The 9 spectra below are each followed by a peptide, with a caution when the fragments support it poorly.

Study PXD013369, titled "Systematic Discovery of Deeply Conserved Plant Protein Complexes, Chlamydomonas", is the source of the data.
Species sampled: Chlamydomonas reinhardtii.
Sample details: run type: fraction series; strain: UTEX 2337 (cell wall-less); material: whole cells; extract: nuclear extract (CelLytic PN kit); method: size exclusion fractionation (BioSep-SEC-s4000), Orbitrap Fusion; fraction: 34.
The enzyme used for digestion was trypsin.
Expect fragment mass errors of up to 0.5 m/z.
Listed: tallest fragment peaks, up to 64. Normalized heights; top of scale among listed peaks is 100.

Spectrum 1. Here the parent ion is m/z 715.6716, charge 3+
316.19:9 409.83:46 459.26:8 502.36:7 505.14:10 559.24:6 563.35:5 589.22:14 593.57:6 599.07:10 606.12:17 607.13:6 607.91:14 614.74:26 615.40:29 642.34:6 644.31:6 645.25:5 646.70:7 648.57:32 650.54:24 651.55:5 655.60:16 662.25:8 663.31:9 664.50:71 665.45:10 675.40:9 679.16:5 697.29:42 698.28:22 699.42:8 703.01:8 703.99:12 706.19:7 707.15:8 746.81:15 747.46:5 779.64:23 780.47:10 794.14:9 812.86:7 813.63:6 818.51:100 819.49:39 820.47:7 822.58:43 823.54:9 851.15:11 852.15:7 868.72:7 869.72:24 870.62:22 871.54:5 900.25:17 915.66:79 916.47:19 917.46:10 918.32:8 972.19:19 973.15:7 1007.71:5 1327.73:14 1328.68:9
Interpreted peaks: y7 = 818.51; y7^2 = 409.83; y14^2 = 794.14; y15^2 +G = 822.58; y16^2 +W = 915.66; y17^2 +I = 972.19; y17^3 = 648.57; y18^2 +A = 1007.71; b3 +MAI = 316.19; b4 +W = 502.36; b5 +G = 559.24; b11^2 = 614.74; b12 +V = 1327.73; b12^2 = 664.50; b12-H2O^2 = 655.60; b13-H2O^2 = 703.99; b11-H2O^2 or y5 = 606.12; y7 13C = 819.49; b12 13C = 1328.68
Likeliest peptide: MAIWGN(deam)HSTTQVPDFVNAR
Confidence: 55%
Alternatives: MAIWGNHSTTQ(deam)VPDFVNAR (confidence 35%)

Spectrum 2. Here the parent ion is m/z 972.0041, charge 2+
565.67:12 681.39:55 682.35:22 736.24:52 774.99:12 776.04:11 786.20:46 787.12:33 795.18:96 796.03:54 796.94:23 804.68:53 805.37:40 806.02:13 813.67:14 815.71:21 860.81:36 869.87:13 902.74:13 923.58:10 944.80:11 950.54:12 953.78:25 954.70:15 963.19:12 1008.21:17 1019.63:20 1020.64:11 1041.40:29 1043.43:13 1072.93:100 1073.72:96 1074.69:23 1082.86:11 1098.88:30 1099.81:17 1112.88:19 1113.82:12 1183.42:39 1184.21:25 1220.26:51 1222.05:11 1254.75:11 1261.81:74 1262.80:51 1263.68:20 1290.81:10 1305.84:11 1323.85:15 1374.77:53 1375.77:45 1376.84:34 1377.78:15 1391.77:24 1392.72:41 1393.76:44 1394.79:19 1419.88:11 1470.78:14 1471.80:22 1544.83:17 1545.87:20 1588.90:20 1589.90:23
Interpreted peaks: y9 = 1019.63; y11 +LE = 1261.81; y12 +D = 1376.84; y14 +PA = 1544.83; b7 = 681.39; b9 +LE = 923.58; b15^2 = 813.67; b7 13C = 682.35; y9 13C = 1020.64; y11 13C = 1262.80; y12 13C = 1377.78; y14 13C = 1545.87
Likeliest peptide: SGPRPADLEYVQQALAAR at M+1
Confidence: 30%
Alternatives: none of these (confidence 70%)

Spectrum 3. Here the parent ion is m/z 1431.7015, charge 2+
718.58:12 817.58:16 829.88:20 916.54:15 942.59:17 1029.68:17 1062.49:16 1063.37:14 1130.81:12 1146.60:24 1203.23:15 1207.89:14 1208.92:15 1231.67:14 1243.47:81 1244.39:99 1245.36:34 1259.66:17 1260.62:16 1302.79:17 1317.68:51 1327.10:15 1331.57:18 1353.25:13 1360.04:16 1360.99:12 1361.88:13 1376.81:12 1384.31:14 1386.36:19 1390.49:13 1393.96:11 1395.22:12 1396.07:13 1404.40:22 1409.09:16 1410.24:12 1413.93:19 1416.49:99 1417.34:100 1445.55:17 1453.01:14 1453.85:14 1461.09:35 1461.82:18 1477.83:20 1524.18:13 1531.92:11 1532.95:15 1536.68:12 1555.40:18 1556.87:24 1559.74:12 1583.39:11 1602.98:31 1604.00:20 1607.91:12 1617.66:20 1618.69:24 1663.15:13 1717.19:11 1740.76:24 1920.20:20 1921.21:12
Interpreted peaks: y8 = 718.58; y9 +V = 817.58; y10 +V = 916.54; y11 +I = 1029.68; y12 +T = 1130.81; y14 +AT = 1302.79; y16 +TQ = 1531.92; y17 +A = 1602.98; y20 +GFI = 1920.20; b8 = 942.59; b10 +GF = 1146.60; b11 +I = 1259.66; b14 +ATQ = 1559.74; a11 or y13 = 1231.67; b11 13C = 1260.62; y17 13C = 1604.00; y20 13C = 1921.21
Likeliest peptide: IDMGC(cam)HIDGFIATQATTIVVGDAAISGK at M+1
Confidence: 85%
Alternatives: none of these (confidence 15%)
PTMs: carbamidomethylation on C5; Explained intensity: 20%; Cleavages seen: 10 of 27; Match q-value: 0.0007; Species: Chlamydomonas reinhardtii

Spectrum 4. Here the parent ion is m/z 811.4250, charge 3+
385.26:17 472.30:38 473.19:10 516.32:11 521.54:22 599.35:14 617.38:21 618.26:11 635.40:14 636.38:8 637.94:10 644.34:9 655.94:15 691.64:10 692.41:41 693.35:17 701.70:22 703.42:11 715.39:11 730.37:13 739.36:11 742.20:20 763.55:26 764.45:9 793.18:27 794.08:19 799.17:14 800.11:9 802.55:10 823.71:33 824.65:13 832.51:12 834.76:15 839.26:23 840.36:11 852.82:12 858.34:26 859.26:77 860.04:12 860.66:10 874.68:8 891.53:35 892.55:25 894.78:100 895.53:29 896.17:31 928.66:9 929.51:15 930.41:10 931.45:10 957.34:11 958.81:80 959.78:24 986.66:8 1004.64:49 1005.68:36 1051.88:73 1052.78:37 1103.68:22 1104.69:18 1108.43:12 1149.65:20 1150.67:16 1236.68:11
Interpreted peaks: y6 = 703.42; y8 +PK = 928.66; y9^2 +L = 521.54; y12^2 +GVL = 655.94; y13^2 +A = 691.64; y14^2 +T = 742.20; y15^2 +Y = 823.71; y16^2 +A = 859.26; y17^2 +A = 894.78; y18^2 +Q = 958.81; y19^2 +W = 1051.88; y20^2 +I = 1108.43; y20^3 = 739.36; b4 = 516.32; b5 +Q = 644.34; b6 +A = 715.39; b8-H2O = 931.45
Likeliest peptide: TDIWQAAYTAGVLLPKPVATC(cam)R at M+1
Confidence: 99%
PTMs: carbamidomethylation on C21; Explained intensity: 37%; Cleavages seen: 12 of 21; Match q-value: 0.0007; Species: Chlamydomonas reinhardtii

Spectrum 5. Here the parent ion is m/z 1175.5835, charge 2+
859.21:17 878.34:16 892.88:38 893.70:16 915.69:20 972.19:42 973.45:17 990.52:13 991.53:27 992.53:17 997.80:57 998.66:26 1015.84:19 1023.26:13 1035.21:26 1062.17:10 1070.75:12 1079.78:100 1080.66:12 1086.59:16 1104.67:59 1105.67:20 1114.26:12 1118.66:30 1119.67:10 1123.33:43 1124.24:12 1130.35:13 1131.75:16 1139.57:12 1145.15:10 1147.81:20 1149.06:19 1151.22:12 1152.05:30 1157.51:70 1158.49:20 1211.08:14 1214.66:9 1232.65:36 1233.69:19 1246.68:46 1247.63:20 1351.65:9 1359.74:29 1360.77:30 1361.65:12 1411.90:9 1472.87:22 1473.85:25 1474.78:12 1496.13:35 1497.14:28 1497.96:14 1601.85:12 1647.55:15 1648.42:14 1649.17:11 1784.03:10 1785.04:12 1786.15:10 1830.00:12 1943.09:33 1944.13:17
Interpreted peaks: y10 = 990.52; y11 +Q = 1118.66; y12 +Q = 1246.68; y13 +L = 1359.74; y14 +L = 1472.87; b8 = 878.34; b9 +L = 991.53; b10 +L = 1104.67; b11 +Q = 1232.65; b12 +Q = 1360.77; b13 +L = 1473.85; b14 +Q = 1601.85; b16 +DL = 1830.00; b17 +L = 1943.09; b9-H2O = 973.45; b10-H2O = 1086.59; b11-H2O = 1214.66; b9 13C = 992.53; b10 13C = 1105.67; y11 13C = 1119.67; b11 13C = 1233.69; y12 13C = 1247.63; b12 13C = 1361.65; b13 13C = 1474.78; b17 13C = 1944.13
Likeliest peptide: TPSTQEAYLLQQLQDLLSGASS
Confidence: 90%
PTMs: none; Error: -7.5 ppm; Explained intensity: 39%; Cleavages seen: 9 of 21; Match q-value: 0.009; Species: Chlamydomonas reinhardtii; Termini: one end was not made by the enzyme

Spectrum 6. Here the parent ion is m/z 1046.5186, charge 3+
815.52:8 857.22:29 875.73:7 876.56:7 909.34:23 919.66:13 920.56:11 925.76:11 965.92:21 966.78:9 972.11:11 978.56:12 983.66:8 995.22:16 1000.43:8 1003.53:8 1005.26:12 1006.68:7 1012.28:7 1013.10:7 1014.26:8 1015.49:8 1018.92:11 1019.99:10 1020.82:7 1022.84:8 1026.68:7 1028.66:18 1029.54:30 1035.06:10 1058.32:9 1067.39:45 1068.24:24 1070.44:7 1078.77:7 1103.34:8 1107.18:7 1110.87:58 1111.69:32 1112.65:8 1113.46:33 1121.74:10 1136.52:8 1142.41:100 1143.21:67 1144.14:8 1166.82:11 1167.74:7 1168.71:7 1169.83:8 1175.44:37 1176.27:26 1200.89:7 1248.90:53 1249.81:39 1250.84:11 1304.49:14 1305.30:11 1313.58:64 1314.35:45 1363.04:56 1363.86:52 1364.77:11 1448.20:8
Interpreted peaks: y8 = 815.52; y19^2 = 1018.92; y20^2 +P = 1067.39; y21^2 +S = 1110.87; y22^2 +E = 1175.44; y23^2 +F = 1248.90; y24^2 +E = 1313.58; y25^2 +V = 1363.04; y27^2 +GI = 1448.20
Likeliest peptide: GWGIVEFESPEEALHAIQTLN(deam)GAELGGRR
Confidence: 75%
Alternatives: GWGIVEFESPEEALHAIQ(deam)TLNGAELGGRR (confidence 10%); none of these (confidence 15%)
Species: Chlamydomonas reinhardtii

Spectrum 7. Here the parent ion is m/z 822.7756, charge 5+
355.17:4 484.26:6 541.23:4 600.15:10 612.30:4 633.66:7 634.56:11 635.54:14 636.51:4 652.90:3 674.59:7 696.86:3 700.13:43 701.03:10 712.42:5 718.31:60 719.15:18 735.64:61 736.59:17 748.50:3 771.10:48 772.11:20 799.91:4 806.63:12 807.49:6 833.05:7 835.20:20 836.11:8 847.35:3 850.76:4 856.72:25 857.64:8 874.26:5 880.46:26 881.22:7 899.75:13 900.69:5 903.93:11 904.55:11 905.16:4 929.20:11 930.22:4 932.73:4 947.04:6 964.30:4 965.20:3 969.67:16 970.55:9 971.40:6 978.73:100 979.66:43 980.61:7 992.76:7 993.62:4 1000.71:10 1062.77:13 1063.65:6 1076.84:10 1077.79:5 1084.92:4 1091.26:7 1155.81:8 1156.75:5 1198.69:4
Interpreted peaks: y11 = 1198.69; y12^2 +A = 635.54; y13^2 +E = 700.13; y14^2 +A = 735.64; y16^2 +AA = 806.63; y17^2 +G = 835.20; y18^2 +E = 899.75; y22^2 = 1076.84; y22^3 = 718.31; b15^2 = 799.91; b17^2 +EE = 929.20; b18^2 +V = 978.73; b20^2 +PA = 1062.77; b21^2 +G = 1091.26; b22^2 +E = 1155.81; b25^3 +EGA = 856.72; b27^3 +AA = 903.93; y15^2 or b22^3 = 771.10
Likeliest peptide: EGDEEKPEGEEVKAAEEVPAGEEGAAAEAPAAEAPKEEEK at M+3
Confidence: 90%
PTMs: none; Explained intensity: 55%; Cleavages seen: 13 of 39; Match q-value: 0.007; Species: Chlamydomonas reinhardtii

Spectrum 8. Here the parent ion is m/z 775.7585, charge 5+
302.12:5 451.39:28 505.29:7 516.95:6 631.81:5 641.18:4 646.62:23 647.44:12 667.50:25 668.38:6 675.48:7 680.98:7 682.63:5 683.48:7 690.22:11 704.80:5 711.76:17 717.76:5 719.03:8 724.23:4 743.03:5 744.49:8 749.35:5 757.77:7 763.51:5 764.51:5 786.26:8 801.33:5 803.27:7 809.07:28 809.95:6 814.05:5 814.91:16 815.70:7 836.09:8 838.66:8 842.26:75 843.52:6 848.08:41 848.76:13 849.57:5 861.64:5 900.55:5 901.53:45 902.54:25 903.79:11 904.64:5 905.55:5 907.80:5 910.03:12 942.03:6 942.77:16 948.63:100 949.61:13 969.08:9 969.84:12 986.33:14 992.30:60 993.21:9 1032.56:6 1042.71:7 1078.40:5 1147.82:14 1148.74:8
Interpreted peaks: y4 = 505.29; y6 +AV = 675.48; y8 +PE = 901.53; y8^2 = 451.39; y9 +M = 1032.56; y11^2 +WD = 667.50; b15^2 = 969.84; b16^3 +E = 690.22; b20^3 = 814.91; b21^3 +V = 848.08; b22^3 +W = 910.03; b29^3 or y10 = 1147.82; y8 13C = 902.54
Likeliest peptide: ELHDDEHKKPYWFNVETGESVWDMPEAVAWTK at M+1
Confidence: 90%
PTMs: none; Explained intensity: 29%; Cleavages seen: 9 of 31; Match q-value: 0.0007; Species: Chlamydomonas reinhardtii

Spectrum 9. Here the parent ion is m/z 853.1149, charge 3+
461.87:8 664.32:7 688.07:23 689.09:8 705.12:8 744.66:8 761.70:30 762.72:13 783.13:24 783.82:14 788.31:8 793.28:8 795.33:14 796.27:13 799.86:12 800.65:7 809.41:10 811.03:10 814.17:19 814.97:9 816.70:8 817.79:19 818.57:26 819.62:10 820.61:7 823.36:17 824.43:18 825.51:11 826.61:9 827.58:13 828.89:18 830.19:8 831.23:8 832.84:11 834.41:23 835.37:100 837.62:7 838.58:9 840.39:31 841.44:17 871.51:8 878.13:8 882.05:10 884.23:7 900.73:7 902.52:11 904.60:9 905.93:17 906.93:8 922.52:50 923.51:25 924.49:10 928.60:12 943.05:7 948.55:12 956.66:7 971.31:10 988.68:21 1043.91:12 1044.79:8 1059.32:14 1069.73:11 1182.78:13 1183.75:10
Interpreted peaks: y8 = 922.52; y8^2 = 461.87; y12^2 = 688.07; y13^2 +L = 744.66; y19^2 = 1059.32; b10 = 1069.73; b11 +L = 1182.78; b13^2 +PE = 705.12; b14^2 +L = 761.70; y15-H2O^2 = 835.37; y8 13C = 923.51; b11 13C = 1183.75
Likeliest peptide: VINIPNSMTVLPELLPM(ox)SLEMAK at M+1
Confidence: 25%
Alternatives: VINIPNSMTVLPELLPMSLEM(ox)AK at M+1 (confidence 25%); none of these (confidence 50%)